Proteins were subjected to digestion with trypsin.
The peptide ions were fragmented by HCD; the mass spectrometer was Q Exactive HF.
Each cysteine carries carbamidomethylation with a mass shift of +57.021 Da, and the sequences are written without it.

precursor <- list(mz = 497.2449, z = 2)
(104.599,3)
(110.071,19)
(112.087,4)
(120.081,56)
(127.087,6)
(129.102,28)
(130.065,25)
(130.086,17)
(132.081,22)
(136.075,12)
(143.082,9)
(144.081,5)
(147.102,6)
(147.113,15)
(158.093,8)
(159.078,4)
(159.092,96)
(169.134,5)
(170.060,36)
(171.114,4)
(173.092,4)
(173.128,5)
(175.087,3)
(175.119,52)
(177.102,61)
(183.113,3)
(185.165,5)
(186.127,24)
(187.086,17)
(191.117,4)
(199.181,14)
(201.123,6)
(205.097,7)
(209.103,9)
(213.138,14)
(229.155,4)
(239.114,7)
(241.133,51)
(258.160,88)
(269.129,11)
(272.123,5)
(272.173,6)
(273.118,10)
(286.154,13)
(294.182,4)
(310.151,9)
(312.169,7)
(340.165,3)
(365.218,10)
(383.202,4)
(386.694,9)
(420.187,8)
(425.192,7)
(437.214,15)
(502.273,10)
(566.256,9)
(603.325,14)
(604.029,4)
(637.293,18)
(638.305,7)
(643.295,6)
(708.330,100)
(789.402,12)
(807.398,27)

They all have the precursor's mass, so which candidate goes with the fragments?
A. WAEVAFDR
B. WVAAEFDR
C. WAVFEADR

B - WVAAEFDR. Ion matches (b and y): 3 for A, 7 for B and 3 for C.

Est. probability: 0.99
Identified fragments: 112.087 R-NH3 immonium | 120.081 F immonium | 143.082 internal AA | 158.093 y1-NH3 | 159.092 W immonium | 171.114 internal VA | 175.119 y1 | 258.160 a2 | 272.123 internal AAE | 273.118 y2-NH3 | 286.154 b2 | 420.187 y3-NH3 | 437.214 y3 | 566.256 y4 | 637.293 y5 | 708.330 y6 | 807.398 y7